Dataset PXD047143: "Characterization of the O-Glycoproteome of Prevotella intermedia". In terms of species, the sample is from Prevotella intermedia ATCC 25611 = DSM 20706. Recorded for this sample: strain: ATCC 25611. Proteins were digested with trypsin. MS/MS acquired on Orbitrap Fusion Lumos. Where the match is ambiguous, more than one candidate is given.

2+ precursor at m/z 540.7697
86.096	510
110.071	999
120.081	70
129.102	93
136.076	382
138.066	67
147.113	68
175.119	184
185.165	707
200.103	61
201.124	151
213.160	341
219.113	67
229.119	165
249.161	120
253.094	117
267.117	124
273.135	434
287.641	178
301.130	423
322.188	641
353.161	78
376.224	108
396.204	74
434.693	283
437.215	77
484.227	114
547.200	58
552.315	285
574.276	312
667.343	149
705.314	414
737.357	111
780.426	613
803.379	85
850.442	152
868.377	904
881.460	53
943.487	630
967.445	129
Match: LVYMHDFR
Probability: 0.99
Lower-ranked matches: none
PTMs: none
Chemical formula: C50H73N13O12S
Calculated mass: 1079.5222 Da
Precursor mass error: +2.4 ppm
Intensity explained: 63%
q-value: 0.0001
Marked peaks:
86.096	510 = imm. L/I
110.071	999 = imm. H
120.081	70 = imm. F
129.102	93 = n/a
136.076	382 = imm. Y
138.066	67 = n/a
147.113	68 = n/a
175.119	184 = y1
185.165	707 = a2
200.103	61 = n/a
201.124	151 = n/a
213.160	341 = b2
219.113	67 = n/a
229.119	165 = n/a
249.161	120 = n/a
253.094	117 = HD internal
267.117	124 = n/a
273.135	434 = n/a
287.641	178 = y4^2
301.130	423 = n/a
322.188	641 = y2
353.161	78 = y5^2
376.224	108 = b3
396.204	74 = n/a
434.693	283 = y6^2
437.215	77 = y3
484.227	114 = y7^2
547.200	58 = YMHD internal
552.315	285 = n/a
574.276	312 = y4
667.343	149 = n/a
705.314	414 = y5
737.357	111 = n/a
780.426	613 = n/a
803.379	85 = n/a
850.442	152 = n/a
868.377	904 = y6
881.460	53 = n/a
943.487	630 = n/a
967.445	129 = y7
Further peaks fit a co-eluting peptide: HYIDTYLR (2+), giving 301.130 (b2) | 552.315 (y4) | 667.343 (y5) | 780.426 (y6) | 943.487 (y7)